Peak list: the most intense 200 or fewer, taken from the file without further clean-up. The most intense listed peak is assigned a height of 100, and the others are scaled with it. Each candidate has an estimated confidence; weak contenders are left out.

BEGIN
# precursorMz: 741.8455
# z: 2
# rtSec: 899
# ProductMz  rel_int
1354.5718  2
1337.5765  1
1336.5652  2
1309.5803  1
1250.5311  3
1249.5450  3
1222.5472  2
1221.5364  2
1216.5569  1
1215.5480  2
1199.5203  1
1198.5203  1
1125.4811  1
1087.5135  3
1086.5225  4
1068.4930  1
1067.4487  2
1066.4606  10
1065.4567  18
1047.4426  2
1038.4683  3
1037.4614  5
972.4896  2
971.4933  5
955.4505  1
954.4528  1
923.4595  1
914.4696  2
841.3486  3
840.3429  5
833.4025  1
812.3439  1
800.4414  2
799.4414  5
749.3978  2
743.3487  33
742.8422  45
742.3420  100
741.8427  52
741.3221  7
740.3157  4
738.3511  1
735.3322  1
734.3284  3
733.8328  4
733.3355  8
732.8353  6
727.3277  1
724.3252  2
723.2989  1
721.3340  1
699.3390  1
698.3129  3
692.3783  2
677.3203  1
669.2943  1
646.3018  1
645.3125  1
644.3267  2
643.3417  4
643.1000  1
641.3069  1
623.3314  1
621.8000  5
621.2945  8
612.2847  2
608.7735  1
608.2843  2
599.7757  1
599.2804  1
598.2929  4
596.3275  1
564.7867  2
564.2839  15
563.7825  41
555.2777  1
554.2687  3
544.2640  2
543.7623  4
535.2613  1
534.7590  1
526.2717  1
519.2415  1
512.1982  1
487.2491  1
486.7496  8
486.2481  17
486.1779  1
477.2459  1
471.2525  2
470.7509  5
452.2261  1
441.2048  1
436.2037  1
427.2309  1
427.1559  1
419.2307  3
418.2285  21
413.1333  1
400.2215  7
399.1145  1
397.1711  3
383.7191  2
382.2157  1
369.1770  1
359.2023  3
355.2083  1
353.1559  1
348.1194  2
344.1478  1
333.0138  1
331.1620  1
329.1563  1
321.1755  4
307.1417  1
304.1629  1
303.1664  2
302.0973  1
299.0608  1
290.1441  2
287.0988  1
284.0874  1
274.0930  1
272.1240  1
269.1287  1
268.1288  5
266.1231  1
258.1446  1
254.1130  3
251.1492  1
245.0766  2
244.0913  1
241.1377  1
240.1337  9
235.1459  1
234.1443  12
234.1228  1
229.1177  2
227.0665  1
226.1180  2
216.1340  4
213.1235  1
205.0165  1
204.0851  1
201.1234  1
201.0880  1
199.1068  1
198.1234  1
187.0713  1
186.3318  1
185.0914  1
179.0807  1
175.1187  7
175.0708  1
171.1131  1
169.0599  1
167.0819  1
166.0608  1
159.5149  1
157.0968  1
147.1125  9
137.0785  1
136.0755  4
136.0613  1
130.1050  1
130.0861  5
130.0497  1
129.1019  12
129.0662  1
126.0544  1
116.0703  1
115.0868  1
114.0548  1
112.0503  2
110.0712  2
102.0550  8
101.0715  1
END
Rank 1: [Gln->pyro-Glu]-QGVEDGDRPQPSSK, 0.99
Elemental formula: C60H95N19O25
Calculated monoisotopic mass: 1481.6746 Da
Precursor mass error: +1.2 ppm
Explained intensity: 46%
From protein: Corrinoid adenosyltransferase MMAB (MMAB, Q96EY8)
Peak annotations:
* 147.1125 = y1
* 234.1443 = y2
* 321.1755 = y3
* 418.2285 = y4
* 643.3417 = y6
* 799.4414 = y7
* 400.2215 = y7++
* 914.4696 = y8
* 971.4933 = y9
* 486.2481 = y9++
* 1086.5225 = y10
* 543.7623 = y10++
* 1215.5480 = y11
* 608.2843 = y11++
* 169.0599 = b2
* 268.1288 = b3
* 397.1711 = b4
* 512.1982 = b5
* 840.3429 = b8
* 1065.4567 = b10
* 1249.5450 = b12
* 1336.5652 = b13
* 129.1019 = y1-H2O
* 130.0861 = y1-NH3
* 216.1340 = y2-H2O
* 303.1664 = y3-H2O
* 954.4528 = y9-NH3
* 477.2459 = y9-H2O++
* 1068.4930 = y10-H2O
* 534.7590 = y10-H2O++
* 1198.5203 = y11-NH3
* 599.2804 = y11-H2O++
* 599.7757 = y11-NH3++
* 677.3203 = y13-H2O++
* 1047.4426 = b10-H2O
* 240.1337 = a3
* 369.1770 = a4
* 1037.4614 = a10
* 732.8353 = precursor-H2O++
* 733.3355 = precursor-NH3++
* 741.8427 = precursor++
* 157.0968 = int(GV)
* 167.0819 = int(PS-H2O)
* 175.0708 = int(SS)
* 185.0914 = int(PS)
* 198.1234 = int(PQ-CO)
* 201.1234 = int(VE-CO)
* 226.1180 = int(PQ)
* 227.0665 = int(ED-H2O)
* 229.1177 = int(VE)
* 245.0766 = int(ED)
* 254.1130 = int(PSS-H2O)
* 272.1240 = int(PSS)
* 284.0874 = int(EDG-H2O)
* 302.0973 = int(EDG)
* 329.1563 = int(GDR)
* 101.0715 = imm(Q)
* 102.0550 = imm(E)
* 130.1050 = y1-H2O 13C
* 235.1459 = y2 13C
* 241.1377 = a3 13C
* 419.2307 = y4 13C
* 486.7496 = y9++ 13C
* 487.2491 = y9++ 13C2
* 535.2613 = y10-H2O++ 13C
* 544.2640 = y10++ 13C
* 733.8328 = precursor-NH3++ 13C
* 734.3284 = precursor-NH3++ 13C2
* 800.4414 = y7 13C
* 841.3486 = b8 13C
* 955.4505 = y9-NH3 13C
* 972.4896 = y9 13C
* 1038.4683 = a10 13C
* 1066.4606 = b10 13C
* 1199.5203 = y11-NH3 13C
* 1216.5569 = y11 13C
* 1337.5765 = b13 13C

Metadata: Organism: Homo sapiens. Recorded for this sample: run type: fraction series; strain: MHCC97H; material: cells; health: hepatocellular carcinoma; method: Q Exactive, data-dependent LC-MS/MS. Fragmentation was done with HCD.